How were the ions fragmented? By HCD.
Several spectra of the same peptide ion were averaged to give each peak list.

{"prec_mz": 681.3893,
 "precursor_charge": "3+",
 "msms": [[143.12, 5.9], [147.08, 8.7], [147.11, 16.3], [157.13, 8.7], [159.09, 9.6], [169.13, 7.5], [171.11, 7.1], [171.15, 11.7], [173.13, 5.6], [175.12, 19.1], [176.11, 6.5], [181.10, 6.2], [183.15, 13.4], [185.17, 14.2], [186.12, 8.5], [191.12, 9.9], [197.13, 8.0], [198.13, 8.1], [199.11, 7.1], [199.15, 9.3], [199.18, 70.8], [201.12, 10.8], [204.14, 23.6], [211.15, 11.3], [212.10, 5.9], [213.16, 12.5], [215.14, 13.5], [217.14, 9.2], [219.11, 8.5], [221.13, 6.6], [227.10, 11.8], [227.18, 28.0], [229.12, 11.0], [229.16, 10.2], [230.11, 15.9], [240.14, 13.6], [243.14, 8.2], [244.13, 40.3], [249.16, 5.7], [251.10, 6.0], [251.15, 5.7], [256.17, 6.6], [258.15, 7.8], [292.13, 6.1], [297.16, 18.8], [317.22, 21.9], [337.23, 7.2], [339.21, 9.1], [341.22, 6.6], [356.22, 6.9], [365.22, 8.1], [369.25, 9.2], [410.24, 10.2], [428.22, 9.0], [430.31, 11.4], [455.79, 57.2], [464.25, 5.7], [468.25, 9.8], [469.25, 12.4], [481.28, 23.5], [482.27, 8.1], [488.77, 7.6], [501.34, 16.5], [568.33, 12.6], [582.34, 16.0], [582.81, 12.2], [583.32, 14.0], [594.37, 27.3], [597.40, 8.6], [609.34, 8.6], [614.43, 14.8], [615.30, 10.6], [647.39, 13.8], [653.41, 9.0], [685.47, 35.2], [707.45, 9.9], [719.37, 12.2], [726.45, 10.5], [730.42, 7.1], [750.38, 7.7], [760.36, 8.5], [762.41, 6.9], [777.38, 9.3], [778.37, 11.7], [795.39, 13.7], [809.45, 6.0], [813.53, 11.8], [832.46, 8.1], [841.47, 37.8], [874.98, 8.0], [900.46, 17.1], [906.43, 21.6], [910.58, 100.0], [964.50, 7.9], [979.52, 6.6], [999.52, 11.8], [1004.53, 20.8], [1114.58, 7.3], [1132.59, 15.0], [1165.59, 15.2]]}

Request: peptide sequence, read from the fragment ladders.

With m/z 681.3893 and charge 3+, the precursor has a neutral mass of 2041.146 Da.

The y ladder begins at 19.018 (water plus a proton) and is read from the C-terminus:
y1 147.11: +128.09 = K
y2 204.14: +57.03 = G
y3 317.22: +113.08 = L/I
y4 430.31: +113.09 = L/I
y5 501.34: +71.03 = A
y6 614.43: +113.09 = L/I
y7 685.47: +71.04 = A
y8 813.53: +128.06 = Q
y9 910.58: +97.05 = P
MH+ exceeds the last y ion by 1131.57, corresponding to an unresolved gap

Beginning at a proton (1.007), read the b ions from the N-terminus:
b2 227.18: +226.17 = a gap consistent with L/I + L/I
b3 356.22: +129.04 = E
b5 597.40: +241.18 = perhaps K + L/I (order unknown)
b6 726.45: +129.05 = E
b7 841.47: +115.02 = D
b8 1004.53: +163.06 = Y
b9 1132.59: +128.06 = Q

So far the sequence reads <226.17>E<241.18>EDYQPQALALLGK, with masses in place of the unread parts. Read L as L or I.

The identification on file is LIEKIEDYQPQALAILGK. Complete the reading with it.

226.17 Da is LI, whose residues add up to 226.168.
241.18 Da is KI, whose residues add up to 241.179.
The whole peptide comes to 2041.146 Da, against 2041.146 measured.

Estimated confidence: high
Annotation: y1+ 147.11, y2+ 204.14, y3+ 317.22, y4+ 430.31, y5+ 501.34, y6+ 614.43, y7+ 685.47, y8+ 813.53, y9+ 910.58, y9++ 455.79, b2+ 227.18, b3+ 356.22, b5+ 597.40, b6+ 726.45, b7+ 841.47, b8+ 1004.53, b9+ 1132.59, y2-H2O+ 186.12, b9-H2O+ 1114.58, b13-H2O++ 762.41, a2+ 199.18, internal ALA 256.17, internal PQA 297.16, internal ALAI 369.25, internal PQAL 410.24, internal PQALA 481.28, internal PQALAI 594.37